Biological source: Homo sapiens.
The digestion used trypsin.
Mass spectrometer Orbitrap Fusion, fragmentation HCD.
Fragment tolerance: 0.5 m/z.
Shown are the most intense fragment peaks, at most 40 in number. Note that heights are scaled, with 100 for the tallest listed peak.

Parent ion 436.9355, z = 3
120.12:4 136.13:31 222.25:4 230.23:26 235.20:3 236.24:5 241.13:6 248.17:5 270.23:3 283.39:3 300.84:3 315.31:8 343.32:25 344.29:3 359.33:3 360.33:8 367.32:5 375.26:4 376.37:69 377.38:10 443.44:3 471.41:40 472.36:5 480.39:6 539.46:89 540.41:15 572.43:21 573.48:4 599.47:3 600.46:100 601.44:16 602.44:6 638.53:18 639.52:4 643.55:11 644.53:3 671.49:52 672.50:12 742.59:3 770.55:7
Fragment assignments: {"376.37": "y1", "539.46": "y2", "270.23": "y2++", "638.53": "y3", "343.32": "b1", "471.41": "b2", "600.46": "b3", "671.49": "b4", "770.55": "b5", "359.33": "y1-NH3", "315.31": "a1", "443.44": "a2", "572.43": "a3", "136.13": "Y immonium", "377.38": "y1 isotope", "472.36": "b2 isotope", "540.41": "y2 isotope", "601.44": "b3 isotope", "639.52": "y3 isotope", "672.50": "b4 isotope"}
Assignment: [TMT6plex]-IQEAVYK[TMT6plex]
Estimated probability: 99%
Modified residues: a TMT 6/10/11-plex tag on the N-terminus and a TMT 6/10/11-plex tag on K7 | Monoisotopic mass: 1307.7855 Da | Matched intensity: 82% | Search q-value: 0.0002 | Protein: Nuclear pore membrane glycoprotein 210 (NUP210, Q8TEM1) | Residues the ladder does not order: none